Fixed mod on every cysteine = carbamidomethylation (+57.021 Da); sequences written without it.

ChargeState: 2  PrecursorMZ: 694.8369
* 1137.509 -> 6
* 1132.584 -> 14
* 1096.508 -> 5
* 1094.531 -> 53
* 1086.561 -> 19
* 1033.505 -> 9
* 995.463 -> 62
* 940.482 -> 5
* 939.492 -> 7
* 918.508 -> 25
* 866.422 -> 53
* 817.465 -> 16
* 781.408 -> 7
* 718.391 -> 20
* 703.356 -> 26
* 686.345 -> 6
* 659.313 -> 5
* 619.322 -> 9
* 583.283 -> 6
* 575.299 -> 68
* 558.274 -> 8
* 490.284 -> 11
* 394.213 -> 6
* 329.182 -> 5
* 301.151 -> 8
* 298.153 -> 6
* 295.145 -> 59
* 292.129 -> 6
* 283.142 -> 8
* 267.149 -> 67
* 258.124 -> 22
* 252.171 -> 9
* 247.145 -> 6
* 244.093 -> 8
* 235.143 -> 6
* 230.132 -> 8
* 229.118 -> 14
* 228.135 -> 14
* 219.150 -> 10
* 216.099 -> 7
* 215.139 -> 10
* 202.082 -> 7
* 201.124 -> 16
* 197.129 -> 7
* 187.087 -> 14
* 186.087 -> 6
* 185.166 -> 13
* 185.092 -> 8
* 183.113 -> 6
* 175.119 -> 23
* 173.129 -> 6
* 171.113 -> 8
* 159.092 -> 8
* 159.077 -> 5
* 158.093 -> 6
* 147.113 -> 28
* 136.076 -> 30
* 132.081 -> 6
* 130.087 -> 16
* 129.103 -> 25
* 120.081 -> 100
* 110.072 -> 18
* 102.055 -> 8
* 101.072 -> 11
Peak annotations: 101.072: immonium Q; 102.055: immonium E; 120.081: immonium F; 136.076: immonium Y; 158.093: y1-NH3; 175.119: y1; 201.124: internal VE-CO; 219.150: internal FV-CO; 229.118: internal VE; 247.145: internal FV; 267.149: a2; 292.129: internal YQ; 295.145: b2; 394.213: b3; 558.274: y5-NH3; 575.299: y5; 703.356: y6; 866.422: y7; 995.463: y8; 1094.531: y9
Peptide: FFVEYQPMATR (99%)
Mods: none
Chemical formula: C65H93N15O17S
Error: -0.2 ppm
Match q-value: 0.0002
Protein match: Calcium channel protein, putative (Tb10.70.4750, Q38BV7)
Organism: Trypanosoma brucei
Observed mass: 1387.659 Da

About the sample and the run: The specimen is from Trypanosoma brucei. Sample details: material: cells; time: bloodstream form. enzyme=trypsin. Mass spectrometer: Q Exactive. Multiply charged fragments may be listed at their singly charged m/z, since the data were charge-deconvoluted.